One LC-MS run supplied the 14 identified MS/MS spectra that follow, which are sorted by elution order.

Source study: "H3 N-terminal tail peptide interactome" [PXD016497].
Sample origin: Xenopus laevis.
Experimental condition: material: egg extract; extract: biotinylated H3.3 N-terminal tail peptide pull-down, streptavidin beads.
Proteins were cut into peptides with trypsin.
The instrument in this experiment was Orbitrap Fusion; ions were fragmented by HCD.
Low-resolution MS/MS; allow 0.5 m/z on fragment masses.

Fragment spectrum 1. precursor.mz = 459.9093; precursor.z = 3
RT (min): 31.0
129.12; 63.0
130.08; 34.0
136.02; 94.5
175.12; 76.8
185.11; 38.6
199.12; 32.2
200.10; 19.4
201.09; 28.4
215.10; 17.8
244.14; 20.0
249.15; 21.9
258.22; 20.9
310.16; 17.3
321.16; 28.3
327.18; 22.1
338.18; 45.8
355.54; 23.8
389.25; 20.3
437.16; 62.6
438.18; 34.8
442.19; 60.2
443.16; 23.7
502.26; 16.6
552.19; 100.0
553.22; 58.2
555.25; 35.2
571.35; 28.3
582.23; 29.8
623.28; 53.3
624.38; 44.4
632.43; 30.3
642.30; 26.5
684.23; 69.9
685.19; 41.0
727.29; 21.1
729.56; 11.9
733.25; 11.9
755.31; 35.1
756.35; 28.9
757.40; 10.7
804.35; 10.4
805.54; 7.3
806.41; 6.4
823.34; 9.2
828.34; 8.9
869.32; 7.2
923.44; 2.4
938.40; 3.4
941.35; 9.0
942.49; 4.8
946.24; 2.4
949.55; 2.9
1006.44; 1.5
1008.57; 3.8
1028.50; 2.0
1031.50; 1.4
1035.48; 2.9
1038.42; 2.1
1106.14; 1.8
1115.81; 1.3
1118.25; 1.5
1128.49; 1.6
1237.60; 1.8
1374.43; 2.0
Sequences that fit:
- LGRLDEAADVYR | very strong, 99%
Formula: C59H96N18O20 | Precursor error: +0.9 ppm
Interpreted peaks:
immonium Y 136.02
y1 175.12
b3-NH3 310.16
y2-NH3 321.16
b3 327.18
y2 338.18
y3 437.16
y4 552.19
b5 555.25
y5 623.28
b6 684.23
b6 isotope 685.19
b7 755.31
y7 823.34
b9-H2O 923.44
y8 938.40
b9 941.35
b9 isotope 942.49

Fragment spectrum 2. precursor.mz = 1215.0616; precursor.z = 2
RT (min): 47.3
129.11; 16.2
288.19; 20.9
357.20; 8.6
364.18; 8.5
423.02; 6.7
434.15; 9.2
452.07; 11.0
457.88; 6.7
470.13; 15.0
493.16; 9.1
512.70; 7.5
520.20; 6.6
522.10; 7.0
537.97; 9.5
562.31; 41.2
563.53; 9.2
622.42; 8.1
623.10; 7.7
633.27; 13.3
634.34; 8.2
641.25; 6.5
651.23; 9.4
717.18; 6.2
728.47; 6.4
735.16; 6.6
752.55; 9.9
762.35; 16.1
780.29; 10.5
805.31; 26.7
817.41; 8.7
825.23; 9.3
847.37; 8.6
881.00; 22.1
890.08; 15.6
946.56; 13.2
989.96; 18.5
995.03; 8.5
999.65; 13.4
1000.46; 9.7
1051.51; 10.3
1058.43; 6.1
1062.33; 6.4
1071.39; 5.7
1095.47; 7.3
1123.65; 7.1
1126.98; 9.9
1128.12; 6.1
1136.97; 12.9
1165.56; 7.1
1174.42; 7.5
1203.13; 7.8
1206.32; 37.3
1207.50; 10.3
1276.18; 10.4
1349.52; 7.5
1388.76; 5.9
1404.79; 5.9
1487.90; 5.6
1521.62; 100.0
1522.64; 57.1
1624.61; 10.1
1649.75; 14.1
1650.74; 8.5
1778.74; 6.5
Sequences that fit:
- SAEYSIEKPMEIMDQDKQMR | very strong, 99%
Formula: C101H165N27O36S3 | Precursor error: +0.6 ppm
Interpreted peaks:
b3 or y2-H2O 288.19
a4 423.02
y3 434.15
b5-H2O 520.20
b5 537.97
y4 562.31
a6 623.10
b6-H2O 633.27
b6 651.23
y12-H2O^2+ or a7 752.55
b7-H2O 762.35
b7 780.29
y6 805.31
y13^2+ 825.23
y14-H2O^2+ 881.00
y14^2+ 890.08
y15^2+ 946.56
y8 1051.51
y17^2+ 1071.39
y18-H2O^2+ 1126.98
p-H2O^2+ 1206.32
y12 1521.62
y12 isotope 1522.64
b14 1624.61
y13 1649.75
y13 isotope 1650.74
y14 1778.74

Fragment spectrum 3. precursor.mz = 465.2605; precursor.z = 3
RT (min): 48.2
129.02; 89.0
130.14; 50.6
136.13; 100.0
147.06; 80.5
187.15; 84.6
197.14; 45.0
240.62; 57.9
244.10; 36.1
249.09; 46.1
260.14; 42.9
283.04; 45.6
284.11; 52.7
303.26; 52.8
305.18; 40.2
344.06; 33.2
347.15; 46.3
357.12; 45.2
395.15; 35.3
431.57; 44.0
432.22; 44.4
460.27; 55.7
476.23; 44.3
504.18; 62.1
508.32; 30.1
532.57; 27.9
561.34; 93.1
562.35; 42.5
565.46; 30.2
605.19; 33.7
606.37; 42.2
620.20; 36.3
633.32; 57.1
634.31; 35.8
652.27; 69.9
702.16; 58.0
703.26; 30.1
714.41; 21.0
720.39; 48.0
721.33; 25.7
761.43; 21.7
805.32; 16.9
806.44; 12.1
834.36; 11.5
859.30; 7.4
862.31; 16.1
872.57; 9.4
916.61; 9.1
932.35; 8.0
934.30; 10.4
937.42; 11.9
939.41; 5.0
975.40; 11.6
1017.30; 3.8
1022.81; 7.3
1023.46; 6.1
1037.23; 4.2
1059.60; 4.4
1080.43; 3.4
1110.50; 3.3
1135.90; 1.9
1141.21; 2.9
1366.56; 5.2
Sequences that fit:
- AREFESLTLSLK | very strong, 99%
Formula: C62H104N16O20 | Precursor error: -1.2 ppm
Interpreted peaks:
y1-H2O 129.02
y1 147.06
y2 260.14
y3 347.15
b3 357.12
y4 460.27
b4 504.18
y5 561.34
y5 isotope 562.35
b5 633.32
b6 720.39
b6 isotope 721.33
y7 761.43
b8 934.30

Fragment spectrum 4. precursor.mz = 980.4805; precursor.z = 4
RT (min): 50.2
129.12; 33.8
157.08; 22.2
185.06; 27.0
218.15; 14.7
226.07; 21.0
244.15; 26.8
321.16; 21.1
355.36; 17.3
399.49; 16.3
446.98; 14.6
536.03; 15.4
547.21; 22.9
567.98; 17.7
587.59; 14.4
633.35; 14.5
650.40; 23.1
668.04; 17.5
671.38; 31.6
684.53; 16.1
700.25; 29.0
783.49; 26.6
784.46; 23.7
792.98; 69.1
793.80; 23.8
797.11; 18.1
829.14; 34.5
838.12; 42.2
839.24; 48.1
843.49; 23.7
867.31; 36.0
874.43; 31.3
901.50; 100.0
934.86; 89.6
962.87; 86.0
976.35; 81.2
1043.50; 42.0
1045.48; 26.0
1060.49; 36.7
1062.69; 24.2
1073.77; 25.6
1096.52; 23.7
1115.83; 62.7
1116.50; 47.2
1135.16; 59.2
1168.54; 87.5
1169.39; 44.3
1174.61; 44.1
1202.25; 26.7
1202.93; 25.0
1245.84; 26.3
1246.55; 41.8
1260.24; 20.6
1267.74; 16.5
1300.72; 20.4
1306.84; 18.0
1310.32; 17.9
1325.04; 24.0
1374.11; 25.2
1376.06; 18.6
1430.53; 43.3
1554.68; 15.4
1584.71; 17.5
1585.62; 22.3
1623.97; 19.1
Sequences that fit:
- ALDQFKEEVIFSDKGYVVEHPTSQQETISEEHAK | strong, 90%
Formula: C173H264N44O60 | Precursor error: -0.8 ppm
Interpreted peaks:
y1-H2O 129.12
a2 157.08
b2 185.06
y2 218.15
y3 355.36
a5 547.21
b10^2+ 587.59
y11^2+ 650.40
y6 700.25
y14^2+ 792.98
y22^3+ 838.12
y23^3+ 867.31
b23^3+ 874.43
y9 1043.50
b9 1060.49
y29^3+ 1115.83
y20^2+ 1135.16
b20^2+ 1168.54
y32^3+ 1245.84
y24^2+ 1374.11
y25^2+ 1430.53
y14 1584.71

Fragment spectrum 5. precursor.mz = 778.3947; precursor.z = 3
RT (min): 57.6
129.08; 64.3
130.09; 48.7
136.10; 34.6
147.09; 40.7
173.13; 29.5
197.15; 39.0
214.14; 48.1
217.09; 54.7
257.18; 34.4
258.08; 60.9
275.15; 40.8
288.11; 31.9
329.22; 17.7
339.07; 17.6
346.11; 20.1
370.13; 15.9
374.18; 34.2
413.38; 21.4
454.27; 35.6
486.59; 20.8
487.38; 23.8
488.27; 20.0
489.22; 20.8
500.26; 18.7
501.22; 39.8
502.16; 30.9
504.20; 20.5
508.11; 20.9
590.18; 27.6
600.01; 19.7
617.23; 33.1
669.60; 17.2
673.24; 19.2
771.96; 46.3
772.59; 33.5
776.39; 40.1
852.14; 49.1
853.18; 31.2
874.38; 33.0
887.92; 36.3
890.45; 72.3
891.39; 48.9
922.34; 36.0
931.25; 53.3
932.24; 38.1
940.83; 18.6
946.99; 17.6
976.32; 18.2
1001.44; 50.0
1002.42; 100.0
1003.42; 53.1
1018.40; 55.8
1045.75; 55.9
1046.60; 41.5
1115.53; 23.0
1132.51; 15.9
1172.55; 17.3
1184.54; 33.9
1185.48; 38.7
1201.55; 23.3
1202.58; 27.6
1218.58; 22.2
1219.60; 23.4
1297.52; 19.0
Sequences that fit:
- TDASSKPSVEISIQNCGELVQK | very strong, 99%
Formula: C97H165N27O37S | Precursor error: +1.8 ppm
Interpreted peaks:
y1-H2O 129.08
y1 147.09
b2 217.09
y2-H2O 257.18
y2 275.15
b3 288.11
y3 374.18
y4 487.38
b6 590.18
y6 673.24
p-H2O^3+ 772.59
y7 776.39
y8 890.45
y8 isotope 891.39
b10 1002.42
b10 isotope 1003.42
y9 1018.40
b11 1115.53
y11-NH3 1201.55
b12 1202.58
y11 1218.58

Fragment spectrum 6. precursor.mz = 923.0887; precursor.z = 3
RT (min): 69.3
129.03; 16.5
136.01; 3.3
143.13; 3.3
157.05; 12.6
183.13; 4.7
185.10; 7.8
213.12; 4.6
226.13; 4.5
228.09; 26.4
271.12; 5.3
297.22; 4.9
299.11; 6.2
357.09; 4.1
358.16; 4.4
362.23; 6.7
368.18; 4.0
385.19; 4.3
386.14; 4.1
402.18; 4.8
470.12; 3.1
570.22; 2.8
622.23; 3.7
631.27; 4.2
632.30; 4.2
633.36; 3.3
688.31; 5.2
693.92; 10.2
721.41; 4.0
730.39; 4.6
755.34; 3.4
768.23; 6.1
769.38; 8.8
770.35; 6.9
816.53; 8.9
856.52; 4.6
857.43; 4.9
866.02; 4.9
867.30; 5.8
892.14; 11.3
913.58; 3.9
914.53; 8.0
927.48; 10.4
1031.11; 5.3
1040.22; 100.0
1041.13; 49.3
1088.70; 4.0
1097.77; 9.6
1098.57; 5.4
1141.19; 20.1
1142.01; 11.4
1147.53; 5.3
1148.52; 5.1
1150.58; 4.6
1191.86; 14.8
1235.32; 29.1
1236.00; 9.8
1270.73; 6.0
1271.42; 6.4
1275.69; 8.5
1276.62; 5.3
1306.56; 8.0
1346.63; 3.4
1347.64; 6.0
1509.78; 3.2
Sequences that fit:
- GVAASTSDPQAASDMLDSARDVMEGSAK | very strong, 99%
Formula: C110H183N33O46S2 | Precursor error: +0.2 ppm
Interpreted peaks:
a2 or y1-H2O 129.03
b2 157.05
b3 228.09
a4 271.12
b4 299.11
a5 358.16
y4 362.23
b5-H2O 368.18
y6 622.23
y20^3+ 693.92
y7 721.41
y14^2+ 755.34
b9-H2O 768.23
y16^2+ 856.52
y17^2+ 892.14
b10 914.53
y18^2+ 927.48
y20^2+ 1040.22
y21^2+ 1097.77
y22^2+ 1141.19
y11 1150.58
y23^2+ 1191.86
y24^2+ 1235.32
y25^2+ 1270.73
b26^2+ 1275.69
y26^2+ 1306.56
y27-H2O^2+ 1346.63
y14 1509.78

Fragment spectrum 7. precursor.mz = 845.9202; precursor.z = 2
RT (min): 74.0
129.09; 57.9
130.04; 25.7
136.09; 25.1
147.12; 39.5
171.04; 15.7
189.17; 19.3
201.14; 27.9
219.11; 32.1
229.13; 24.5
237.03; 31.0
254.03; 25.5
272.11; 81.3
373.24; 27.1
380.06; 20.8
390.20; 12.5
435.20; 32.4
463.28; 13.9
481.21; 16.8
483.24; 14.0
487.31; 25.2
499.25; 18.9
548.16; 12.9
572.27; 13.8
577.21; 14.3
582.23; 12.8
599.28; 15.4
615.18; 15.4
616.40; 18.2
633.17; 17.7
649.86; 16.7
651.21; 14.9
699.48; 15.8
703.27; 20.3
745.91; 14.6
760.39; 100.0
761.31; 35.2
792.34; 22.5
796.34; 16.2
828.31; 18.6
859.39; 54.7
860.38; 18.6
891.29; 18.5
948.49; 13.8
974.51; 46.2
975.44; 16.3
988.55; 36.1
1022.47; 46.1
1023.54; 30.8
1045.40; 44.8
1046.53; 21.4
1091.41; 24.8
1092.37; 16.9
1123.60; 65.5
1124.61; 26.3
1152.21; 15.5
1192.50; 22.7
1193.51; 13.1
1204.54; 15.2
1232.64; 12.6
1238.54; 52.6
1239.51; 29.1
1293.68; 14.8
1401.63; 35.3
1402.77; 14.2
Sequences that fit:
- STTYDTYVGSGWLIK | very strong, 99%
Formula: C78H115N17O25 | Precursor error: +0.5 ppm
Interpreted peaks:
y1-H2O 129.09
immonium Y 136.09
y1 147.12
b2-H2O 171.04
b2 189.17
b3-H2O 272.11
y3 373.24
b4-H2O 435.20
y5-NH3 599.28
y5 616.40
b6-H2O 651.21
y6 703.27
y7 760.39
y7 isotope 761.31
y8 859.39
y8 isotope 860.38
y9 1022.47
y9 isotope 1023.54
y10 1123.60
y10 isotope 1124.61
y11 1238.54
y11 isotope 1239.51
y12 1401.63
y12 isotope 1402.77

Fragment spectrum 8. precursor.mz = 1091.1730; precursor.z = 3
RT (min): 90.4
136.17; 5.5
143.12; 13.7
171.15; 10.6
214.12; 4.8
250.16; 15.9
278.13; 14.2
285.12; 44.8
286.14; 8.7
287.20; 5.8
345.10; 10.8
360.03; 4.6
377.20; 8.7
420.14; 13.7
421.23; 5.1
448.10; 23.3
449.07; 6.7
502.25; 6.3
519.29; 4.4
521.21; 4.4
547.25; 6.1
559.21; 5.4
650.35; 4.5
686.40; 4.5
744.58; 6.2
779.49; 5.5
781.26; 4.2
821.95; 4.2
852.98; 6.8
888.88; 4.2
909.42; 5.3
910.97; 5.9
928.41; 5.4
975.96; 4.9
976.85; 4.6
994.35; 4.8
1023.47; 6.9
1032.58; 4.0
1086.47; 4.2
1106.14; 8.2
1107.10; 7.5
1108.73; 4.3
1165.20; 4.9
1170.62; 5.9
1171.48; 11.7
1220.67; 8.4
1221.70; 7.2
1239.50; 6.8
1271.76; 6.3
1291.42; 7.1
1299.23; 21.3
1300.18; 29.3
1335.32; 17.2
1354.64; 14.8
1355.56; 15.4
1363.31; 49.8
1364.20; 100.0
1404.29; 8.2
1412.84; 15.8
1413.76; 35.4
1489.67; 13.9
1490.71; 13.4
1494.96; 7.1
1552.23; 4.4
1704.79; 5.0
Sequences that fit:
- AVNYVGAGTVEFIMDSKHNFYFMEMNTR | very strong, 99%
Formula: C146H215N37O43S3 | Precursor error: +1.1 ppm
Interpreted peaks:
immonium Y 136.17
a2 or b3^2+ 143.12
b2 171.15
b3 285.12
a4 420.14
b4 448.10
b4 isotope 449.07
a5 519.29
y4 521.21
b5 547.25
y5 650.35
y6 781.26
y13^2+ 852.98
y23^3+ 909.42
y7 928.41
y15^2+ 975.96
y16-H2O^2+ 1023.47
y16^2+ 1032.58
y17^2+ 1106.14
y18^2+ 1170.62
y21^2+ 1299.23
y23^2+ 1363.31
y24^2+ 1412.84
y11 1489.67
y11 isotope 1490.71
y13 1704.79

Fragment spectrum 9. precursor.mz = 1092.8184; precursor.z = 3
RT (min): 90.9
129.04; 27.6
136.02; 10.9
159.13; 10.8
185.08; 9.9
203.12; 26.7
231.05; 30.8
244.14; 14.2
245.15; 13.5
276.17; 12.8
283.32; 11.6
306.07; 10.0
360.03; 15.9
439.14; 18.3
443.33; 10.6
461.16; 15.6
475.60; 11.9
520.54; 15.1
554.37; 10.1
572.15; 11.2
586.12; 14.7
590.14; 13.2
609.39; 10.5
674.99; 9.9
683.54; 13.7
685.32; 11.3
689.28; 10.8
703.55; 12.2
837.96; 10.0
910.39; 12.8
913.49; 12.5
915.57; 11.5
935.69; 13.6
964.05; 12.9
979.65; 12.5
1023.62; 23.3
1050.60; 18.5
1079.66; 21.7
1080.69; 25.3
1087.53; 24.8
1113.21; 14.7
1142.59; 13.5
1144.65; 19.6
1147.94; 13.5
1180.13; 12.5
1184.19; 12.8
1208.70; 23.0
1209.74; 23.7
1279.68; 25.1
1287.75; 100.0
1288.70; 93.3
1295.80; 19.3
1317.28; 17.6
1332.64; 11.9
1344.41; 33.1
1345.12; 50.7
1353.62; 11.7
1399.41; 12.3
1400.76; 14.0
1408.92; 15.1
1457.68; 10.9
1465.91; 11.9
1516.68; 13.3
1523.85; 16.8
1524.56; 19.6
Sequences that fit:
- TEDDELGTEELSEEELRQITEEDFYEK | very strong, 99%
Formula: C138H210N32O60 | Precursor error: -1.0 ppm
Interpreted peaks:
y1-H2O 129.04
immonium Y 136.02
a2 203.12
b2 231.05
y2 276.17
y3 439.14
b4 461.16
b5-H2O 572.15
y4 586.12
b5 590.14
b6-H2O 685.32
b16^2+ 910.39
y15^2+ or b17-H2O^2+ 979.65
y17^2+ 1079.66
y19^2+ 1208.70
b22-H2O^2+ 1279.68
y21^2+ 1287.75
y22^2+ 1344.41
y23^2+ 1408.92
y11 1457.68
y25^2+ 1523.85

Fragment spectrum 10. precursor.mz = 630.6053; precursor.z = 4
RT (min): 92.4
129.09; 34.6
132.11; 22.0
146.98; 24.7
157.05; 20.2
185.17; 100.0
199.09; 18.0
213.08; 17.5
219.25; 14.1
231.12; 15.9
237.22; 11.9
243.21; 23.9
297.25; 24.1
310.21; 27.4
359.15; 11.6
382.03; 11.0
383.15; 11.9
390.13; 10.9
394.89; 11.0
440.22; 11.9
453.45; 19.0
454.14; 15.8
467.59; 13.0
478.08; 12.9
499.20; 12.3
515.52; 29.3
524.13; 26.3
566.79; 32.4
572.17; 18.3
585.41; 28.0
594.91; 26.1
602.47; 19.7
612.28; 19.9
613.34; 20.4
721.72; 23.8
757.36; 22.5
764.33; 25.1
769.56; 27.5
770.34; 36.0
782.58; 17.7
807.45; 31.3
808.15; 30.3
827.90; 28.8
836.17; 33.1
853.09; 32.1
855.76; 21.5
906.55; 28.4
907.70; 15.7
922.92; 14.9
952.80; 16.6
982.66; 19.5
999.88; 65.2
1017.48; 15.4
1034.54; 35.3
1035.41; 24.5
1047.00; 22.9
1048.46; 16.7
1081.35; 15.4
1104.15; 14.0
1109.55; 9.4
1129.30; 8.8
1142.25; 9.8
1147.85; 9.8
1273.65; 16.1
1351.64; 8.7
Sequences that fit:
- VINTEGRVQFDLLQVLLRDYK | very strong, 99%
Formula: C114H187N31O33 | Precursor error: +0.5 ppm
Interpreted peaks:
y1-H2O 129.09
y1 146.98
a2 185.17
b2 213.08
y2 310.21
b9^2+ 499.20
b7 770.34
y6 807.45
y7 906.55
y7 isotope 907.70
y8 1034.54
y8 isotope 1035.41
y17^2+ 1047.00

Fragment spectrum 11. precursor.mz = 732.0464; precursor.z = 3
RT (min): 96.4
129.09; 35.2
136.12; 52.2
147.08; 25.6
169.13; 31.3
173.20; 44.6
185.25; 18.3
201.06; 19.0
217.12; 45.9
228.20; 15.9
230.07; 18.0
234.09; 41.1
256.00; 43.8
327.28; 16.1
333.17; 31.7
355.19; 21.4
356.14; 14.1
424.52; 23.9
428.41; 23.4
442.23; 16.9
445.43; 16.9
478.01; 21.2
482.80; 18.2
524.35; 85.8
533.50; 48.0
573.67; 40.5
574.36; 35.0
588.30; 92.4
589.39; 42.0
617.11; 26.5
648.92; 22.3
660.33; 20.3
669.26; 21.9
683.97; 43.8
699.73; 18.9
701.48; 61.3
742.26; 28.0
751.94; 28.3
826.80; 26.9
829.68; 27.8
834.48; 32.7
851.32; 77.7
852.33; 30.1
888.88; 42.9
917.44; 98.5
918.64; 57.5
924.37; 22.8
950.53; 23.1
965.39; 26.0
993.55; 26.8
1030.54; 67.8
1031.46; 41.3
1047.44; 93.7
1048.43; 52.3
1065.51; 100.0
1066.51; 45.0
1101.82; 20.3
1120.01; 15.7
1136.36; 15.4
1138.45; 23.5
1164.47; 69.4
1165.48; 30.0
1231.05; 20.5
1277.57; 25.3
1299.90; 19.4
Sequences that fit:
- DSRTDFELTVLSELPSAVSK | very strong, 99%
Formula: C95H156N24O35 | Precursor error: +0.4 ppm
Interpreted peaks:
y1-H2O 129.09
y1 147.08
y2 234.09
y3 333.17
b4-H2O 442.23
b8^2+ 482.80
b9^2+ 533.50
y6 588.30
y6 isotope 589.39
y7 701.48
b7 851.32
b7 isotope 852.33
y9 917.44
y10 1030.54
y10 isotope 1031.46
b9-H2O 1047.44
b9-H2O isotope 1048.43
b9 1065.51
b9 isotope 1066.51
b10 1164.47
b10 isotope 1165.48
b11 1277.57

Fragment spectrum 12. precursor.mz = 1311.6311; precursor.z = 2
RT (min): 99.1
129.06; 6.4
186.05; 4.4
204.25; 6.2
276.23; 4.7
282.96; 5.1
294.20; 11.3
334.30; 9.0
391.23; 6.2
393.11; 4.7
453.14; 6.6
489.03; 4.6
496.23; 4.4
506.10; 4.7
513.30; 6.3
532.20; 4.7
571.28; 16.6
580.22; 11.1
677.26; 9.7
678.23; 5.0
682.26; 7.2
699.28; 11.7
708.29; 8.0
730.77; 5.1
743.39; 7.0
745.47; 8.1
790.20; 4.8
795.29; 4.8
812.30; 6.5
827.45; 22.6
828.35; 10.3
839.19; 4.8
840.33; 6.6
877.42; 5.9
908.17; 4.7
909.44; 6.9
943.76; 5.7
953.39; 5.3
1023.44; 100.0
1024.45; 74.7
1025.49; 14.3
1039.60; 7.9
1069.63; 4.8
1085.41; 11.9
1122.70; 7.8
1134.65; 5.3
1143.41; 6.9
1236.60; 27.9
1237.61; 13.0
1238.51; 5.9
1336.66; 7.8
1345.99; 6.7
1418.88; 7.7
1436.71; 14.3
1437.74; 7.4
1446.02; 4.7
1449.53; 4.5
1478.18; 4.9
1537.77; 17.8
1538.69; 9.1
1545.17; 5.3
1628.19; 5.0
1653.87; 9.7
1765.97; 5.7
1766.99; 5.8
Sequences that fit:
- YGLMDNYLDTTVNVPVGAQGGYFK | very strong, 99%
Formula: C119H176N28O37S | Precursor error: +0.2 ppm
Interpreted peaks:
y1-H2O 129.06
y2-H2O 276.23
y2 294.20
b3 334.30
y4-H2O 496.23
y5 571.28
b5 580.22
b6-NH3 677.26
b6-NH3 isotope 678.23
y6-NH3 682.26
y6 699.28
y8 827.45
y8 isotope 828.35
b7-H2O 839.19
b7-NH3 840.33
y9-NH3 909.44
b8-NH3 953.39
y10 1023.44
y10 isotope 1024.45
b9 1085.41
y11 1122.70
y12 1236.60
y12 isotope 1237.61
y14 1436.71
y14 isotope 1437.74
y15 1537.77
y15 isotope 1538.69
y17 1765.97
y17 isotope 1766.99

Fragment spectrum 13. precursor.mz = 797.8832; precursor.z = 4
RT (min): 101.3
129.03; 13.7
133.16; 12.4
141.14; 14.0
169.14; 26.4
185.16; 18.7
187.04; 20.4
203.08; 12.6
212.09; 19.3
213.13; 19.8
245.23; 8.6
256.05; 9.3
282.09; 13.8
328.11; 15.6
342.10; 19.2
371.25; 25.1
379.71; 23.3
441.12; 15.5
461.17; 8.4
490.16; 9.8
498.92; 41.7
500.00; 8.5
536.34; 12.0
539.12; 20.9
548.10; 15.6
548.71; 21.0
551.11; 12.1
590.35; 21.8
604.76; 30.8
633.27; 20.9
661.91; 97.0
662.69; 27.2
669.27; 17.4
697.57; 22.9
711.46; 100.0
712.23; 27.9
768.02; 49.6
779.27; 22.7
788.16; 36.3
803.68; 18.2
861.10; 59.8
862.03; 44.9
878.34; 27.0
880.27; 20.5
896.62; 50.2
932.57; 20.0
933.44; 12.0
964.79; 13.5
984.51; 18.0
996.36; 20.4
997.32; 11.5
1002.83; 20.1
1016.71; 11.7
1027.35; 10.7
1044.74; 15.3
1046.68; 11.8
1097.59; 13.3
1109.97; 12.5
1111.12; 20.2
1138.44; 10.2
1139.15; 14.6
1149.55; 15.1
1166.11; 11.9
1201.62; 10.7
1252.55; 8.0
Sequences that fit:
- REEAFPHEVINVLADAPNPDDPEDFPALA | strong, 90%
Formula: C142H210N36O48 | Precursor error: -1.9 ppm
Interpreted peaks:
a1 129.03
y2-H2O 185.16
y2 203.08
y3-H2O 256.05
y4 371.25
b8^2+ 498.92
b10^2+ 604.76
y6 or b5 633.27
b11^2+ 661.91
b12^2+ 711.46
b13^2+ 768.02
b14^2+ 803.68
b15^2+ 861.10
b16^2+ 896.62
b8 996.36
b8 isotope 997.32

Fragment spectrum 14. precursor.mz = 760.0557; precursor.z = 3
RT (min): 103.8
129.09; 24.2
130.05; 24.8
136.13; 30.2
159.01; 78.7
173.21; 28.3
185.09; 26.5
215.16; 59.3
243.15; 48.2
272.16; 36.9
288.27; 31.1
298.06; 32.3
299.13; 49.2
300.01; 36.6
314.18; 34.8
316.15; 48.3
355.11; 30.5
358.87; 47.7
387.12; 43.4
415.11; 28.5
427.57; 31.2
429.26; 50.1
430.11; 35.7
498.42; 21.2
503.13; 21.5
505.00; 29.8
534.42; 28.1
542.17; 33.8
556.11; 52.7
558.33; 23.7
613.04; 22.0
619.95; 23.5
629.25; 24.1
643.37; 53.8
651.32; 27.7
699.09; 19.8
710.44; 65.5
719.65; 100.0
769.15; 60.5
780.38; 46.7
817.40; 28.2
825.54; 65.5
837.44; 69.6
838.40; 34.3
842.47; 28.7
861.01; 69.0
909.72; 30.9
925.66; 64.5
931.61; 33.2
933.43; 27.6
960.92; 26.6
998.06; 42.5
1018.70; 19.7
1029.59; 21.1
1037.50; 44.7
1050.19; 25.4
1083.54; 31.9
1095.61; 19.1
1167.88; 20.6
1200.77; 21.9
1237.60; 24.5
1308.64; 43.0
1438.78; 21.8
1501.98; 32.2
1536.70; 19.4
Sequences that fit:
- LEWEALVEAAESLGHGSNLPR | very strong, 99%
Formula: C100H156N28O33 | Precursor error: +2.8 ppm
Interpreted peaks:
immonium W 159.01
a2 215.16
b2 243.15
y2 272.16
b3 429.26
b4 558.33
b5 629.25
y6 643.37
y14^2+ 719.65
y15^2+ 769.15
y7 780.38
y16^2+ 825.54
y8 837.44
y8 isotope 838.40
y17^2+ 861.01
y18^2+ 925.66
y9-NH3 933.43
y19^2+ 1018.70
y10 1037.50
y12 1237.60
y13 1308.64
y15 1536.70